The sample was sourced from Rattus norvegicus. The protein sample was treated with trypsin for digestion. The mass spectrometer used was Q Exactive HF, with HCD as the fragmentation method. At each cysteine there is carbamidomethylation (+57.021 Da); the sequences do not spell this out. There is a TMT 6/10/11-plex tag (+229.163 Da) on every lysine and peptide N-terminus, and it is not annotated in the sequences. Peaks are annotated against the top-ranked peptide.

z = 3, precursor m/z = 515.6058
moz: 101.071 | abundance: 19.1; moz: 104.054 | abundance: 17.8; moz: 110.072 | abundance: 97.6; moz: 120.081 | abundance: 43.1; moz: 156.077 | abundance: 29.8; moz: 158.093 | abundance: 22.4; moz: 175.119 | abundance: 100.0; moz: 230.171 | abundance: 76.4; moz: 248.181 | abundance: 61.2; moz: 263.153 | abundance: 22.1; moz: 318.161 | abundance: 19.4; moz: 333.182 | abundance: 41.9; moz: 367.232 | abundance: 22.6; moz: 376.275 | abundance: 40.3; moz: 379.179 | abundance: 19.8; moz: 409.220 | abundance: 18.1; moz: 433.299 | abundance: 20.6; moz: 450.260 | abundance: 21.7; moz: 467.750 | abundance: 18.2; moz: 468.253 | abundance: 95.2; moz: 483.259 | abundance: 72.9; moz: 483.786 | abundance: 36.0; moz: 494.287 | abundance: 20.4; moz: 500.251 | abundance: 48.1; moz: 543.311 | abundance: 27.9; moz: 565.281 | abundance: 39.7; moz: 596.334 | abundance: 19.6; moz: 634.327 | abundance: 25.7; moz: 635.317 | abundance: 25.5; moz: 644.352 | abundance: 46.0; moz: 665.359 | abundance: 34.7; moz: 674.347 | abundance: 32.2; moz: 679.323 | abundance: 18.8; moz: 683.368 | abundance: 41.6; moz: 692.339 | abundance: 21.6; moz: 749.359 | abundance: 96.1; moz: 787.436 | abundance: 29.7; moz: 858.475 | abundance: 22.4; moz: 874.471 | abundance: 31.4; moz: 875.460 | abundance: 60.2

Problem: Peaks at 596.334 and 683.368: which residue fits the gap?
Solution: Delta = 87.034; match: serine (S) (residue mass 87.032).

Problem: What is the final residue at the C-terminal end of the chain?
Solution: Arginine, R.

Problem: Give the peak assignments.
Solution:
ion	m/z
y1 +R	175.119
y3 +AY	409.220
y5 +PE	635.317
y5²⁺	318.161
y6 +G	692.339
y7 +G	749.359
b1 +H	367.232
b3²⁺ +AS	263.153
b4 +A	596.334
b5 +S	683.368
y1-NH3	158.093
b5-H2O	665.359
b5-H2O²⁺	333.182
immonium H	110.072
intact tag	230.171

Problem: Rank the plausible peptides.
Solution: HASASIGGPEAYR (confidence 0.99)